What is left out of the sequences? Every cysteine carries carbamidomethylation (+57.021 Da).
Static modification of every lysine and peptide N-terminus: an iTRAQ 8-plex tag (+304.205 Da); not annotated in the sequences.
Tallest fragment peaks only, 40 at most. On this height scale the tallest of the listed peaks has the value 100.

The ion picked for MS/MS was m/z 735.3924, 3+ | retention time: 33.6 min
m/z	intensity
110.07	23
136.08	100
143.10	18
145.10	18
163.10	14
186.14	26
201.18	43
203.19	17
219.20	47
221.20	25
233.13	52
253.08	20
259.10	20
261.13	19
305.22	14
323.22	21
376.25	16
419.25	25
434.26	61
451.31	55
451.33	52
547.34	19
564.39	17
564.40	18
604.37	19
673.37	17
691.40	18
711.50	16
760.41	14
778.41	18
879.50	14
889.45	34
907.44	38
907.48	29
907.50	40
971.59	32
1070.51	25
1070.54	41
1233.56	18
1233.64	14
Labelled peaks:
- y1 +K, 451.31
- y2 +I, 564.40
- y5 +PYF, 971.59
- b1 +E, 434.26
- b2 +L, 547.34
- b3 +G, 604.37
- b4 +S, 691.40
- b5 +S, 778.41
- b6 +E, 907.48
- b7 +Y, 1070.54
- b4-H2O, 673.37
- b5-H2O, 760.41
- b6-H2O, 889.45
- int(YP-CO), 233.13
- int(YP), 261.13
- imm Y, 136.08
Proposed peptides:
1. ELGSSEYYPYFIK: firm
Chemical formula: C91[13C]14H154N20[15N]2O29
Precursor mass error: -4.9 ppm
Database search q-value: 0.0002
Observed mass: 2203.155 Da
Stretches of unproven order: P9-F11

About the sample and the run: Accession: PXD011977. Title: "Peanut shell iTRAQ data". Derived from Arachis hypogaea. Experimental condition: run type: fraction series; material: shell; extract: high-pH reversed-phase peptide fraction; itraq channels: mixed treatment conditions. Enzymatic digestion was performed using trypsin. Instrument | TripleTOF 5600.